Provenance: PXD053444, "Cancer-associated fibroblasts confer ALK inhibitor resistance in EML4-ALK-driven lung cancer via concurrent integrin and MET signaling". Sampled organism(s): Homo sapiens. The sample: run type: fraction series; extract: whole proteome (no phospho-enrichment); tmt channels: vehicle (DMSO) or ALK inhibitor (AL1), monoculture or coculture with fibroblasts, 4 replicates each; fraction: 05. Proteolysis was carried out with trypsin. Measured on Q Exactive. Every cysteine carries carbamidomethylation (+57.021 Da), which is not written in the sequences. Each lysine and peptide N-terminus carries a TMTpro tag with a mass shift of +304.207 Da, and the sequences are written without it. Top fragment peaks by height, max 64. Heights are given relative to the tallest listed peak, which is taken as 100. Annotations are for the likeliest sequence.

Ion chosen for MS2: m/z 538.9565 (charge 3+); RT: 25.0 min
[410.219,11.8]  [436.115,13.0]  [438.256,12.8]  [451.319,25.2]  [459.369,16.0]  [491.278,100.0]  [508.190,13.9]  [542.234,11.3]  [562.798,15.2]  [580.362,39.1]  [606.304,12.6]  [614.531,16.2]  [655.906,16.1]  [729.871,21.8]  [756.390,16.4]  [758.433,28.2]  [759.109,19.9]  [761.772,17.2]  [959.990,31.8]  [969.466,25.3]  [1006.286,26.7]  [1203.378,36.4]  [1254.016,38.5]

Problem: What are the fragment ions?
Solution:
- y1, 451.319
- y2, 580.362
- y7^2, 562.798
- b2, 491.278
- b3, 606.304
- b5^2, 410.219

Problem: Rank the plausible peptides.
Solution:
1. ADDRGTDEK (confidence 99%)

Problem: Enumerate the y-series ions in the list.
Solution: y1, y2 and y7.

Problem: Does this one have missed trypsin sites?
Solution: 1, C-terminal to R4.